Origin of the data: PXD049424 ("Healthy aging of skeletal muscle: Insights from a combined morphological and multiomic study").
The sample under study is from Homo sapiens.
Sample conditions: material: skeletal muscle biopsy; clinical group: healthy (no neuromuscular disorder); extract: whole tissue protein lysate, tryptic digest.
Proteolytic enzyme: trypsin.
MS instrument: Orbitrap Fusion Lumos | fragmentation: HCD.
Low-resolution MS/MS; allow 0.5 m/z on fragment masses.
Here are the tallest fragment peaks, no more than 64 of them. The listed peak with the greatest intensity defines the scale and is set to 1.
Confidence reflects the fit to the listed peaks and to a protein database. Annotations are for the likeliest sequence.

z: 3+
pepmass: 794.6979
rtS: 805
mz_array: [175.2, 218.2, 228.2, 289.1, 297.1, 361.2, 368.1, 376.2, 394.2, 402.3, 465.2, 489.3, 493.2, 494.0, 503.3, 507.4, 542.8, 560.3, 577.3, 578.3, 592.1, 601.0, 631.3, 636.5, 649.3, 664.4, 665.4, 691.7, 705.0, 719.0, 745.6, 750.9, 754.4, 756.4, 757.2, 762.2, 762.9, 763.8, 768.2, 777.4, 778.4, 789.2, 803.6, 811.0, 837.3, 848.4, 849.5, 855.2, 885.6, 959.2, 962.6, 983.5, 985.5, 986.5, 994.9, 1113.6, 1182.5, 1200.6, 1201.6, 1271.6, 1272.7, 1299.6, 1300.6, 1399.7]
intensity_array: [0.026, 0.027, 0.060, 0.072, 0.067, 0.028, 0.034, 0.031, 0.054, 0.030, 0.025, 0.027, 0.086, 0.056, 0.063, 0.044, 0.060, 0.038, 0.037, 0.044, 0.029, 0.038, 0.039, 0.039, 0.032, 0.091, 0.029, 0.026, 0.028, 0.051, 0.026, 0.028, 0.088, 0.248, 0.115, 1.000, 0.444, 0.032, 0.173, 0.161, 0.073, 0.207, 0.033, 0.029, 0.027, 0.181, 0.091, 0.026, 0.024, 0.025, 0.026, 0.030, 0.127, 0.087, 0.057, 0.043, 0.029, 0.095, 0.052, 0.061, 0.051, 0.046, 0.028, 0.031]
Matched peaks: 175.2 -> y1 +R; 361.2 -> y3 +VS; 577.3 -> y5 +SE; 289.1 -> y5 2+; 664.4 -> y6 +S; 777.4 -> y7 +L; 848.4 -> y8 +A; 985.5 -> y9 +H; 493.2 -> y9 2+; 1200.6 -> y11 +SQ; 601.0 -> y11 2+; 1271.6 -> y12 +A; 636.5 -> y12 2+; 1399.7 -> y13 +Q; 855.2 -> b8; 983.5 -> b9 +Q; 1182.5 -> b11 +QA; 768.2 -> b14 2+ +SQH; 803.6 -> b15 2+ +A; 560.3 -> y5-NH3; 297.1 -> b3-H3PO4; 368.1 -> b4-H3PO4; 837.3 -> b8-H2O; 885.6 -> b9-H3PO4; 507.4 -> b10-H3PO4 2+; 542.8 -> b11-H3PO4 2+; 1299.6 -> b13-H3PO4; 754.4 -> b15-H3PO4 2+; 811.0 -> b16-H3PO4 2+; 962.6 -> b19-H3PO4 2+; 762.2 -> p-H3PO4 3+; 665.4 -> y6 isotope; 778.4 -> y7 isotope; 849.5 -> y8 isotope; 986.5 -> y9 isotope; 1201.6 -> y11 isotope; 1272.7 -> y12 isotope; 1300.6 -> b13-H3PO4 isotope
Possible identities:
* RAS(+79.97)ASSSQQQASQHALSSEVSR (prob. 55%)
* RASAS(+79.97)SSQQQASQHALSSEVSR (prob. 15%)
* RASASSS(+79.97)QQQASQHALSSEVSR (prob. 15%)
* RASASS(+79.97)SQQQASQHALSSEVSR (prob. 10%)
These differ only in where the modification sits.
Protein's organism: Homo sapiens
Precursor neutral mass: 2381.072 Da